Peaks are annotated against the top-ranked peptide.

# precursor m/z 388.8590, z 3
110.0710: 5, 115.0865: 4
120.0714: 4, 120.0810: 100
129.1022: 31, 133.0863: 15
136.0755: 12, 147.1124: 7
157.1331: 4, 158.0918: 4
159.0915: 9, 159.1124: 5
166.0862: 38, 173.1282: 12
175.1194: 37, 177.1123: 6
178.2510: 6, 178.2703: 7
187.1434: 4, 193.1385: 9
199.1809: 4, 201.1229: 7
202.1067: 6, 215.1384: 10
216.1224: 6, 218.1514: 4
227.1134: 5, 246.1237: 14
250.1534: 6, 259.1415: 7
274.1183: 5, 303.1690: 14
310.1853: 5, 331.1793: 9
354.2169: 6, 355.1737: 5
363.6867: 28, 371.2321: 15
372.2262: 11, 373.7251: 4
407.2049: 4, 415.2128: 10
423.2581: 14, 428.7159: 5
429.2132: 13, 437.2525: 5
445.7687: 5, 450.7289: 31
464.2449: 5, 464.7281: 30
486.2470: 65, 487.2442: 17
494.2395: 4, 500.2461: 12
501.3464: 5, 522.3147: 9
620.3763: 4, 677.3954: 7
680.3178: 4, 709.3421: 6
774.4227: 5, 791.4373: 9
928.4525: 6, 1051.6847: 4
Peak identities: {"166.0862": "y1 +F", "407.2049": "b3 +SRY", "363.6867": "b5(2+) +YR", "429.2132": "b6(2+) +M", "928.4525": "b7 +A", "464.7281": "b7(2+)", "500.2461": "b8(2+) +A", "227.1134": "b2-17", "709.3421": "b5-17", "355.1737": "b5-17(2+)", "120.0810": "imm. F", "136.0755": "imm. Y"}
Best match: SRYYRMAAF
Confidence in the match: near certain, 99%
Modifications: none | Molecular formula: C53H77N15O13S | Precursor error: +0.5 ppm | Intensity explained: 33% | Backbone bonds with an ion: 5 of 8 | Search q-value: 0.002 | Protein match: Long-chain fatty acid transport protein 1 (SLC27A1, Q6PCB7) | Protein's organism: Homo sapiens | Order not shown by the fragments: S1-Y3, Y4-R5

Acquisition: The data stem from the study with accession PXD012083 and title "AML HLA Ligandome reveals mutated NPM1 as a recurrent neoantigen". The sample under study is from Homo sapiens. Sample conditions: clinical group: acute myeloid leukemia; extract: HLA-bound peptides (immunoprecipitation). Keep in mind that nobody digested this sample with a protease before measuring it. Peptide fragmentation: HCD.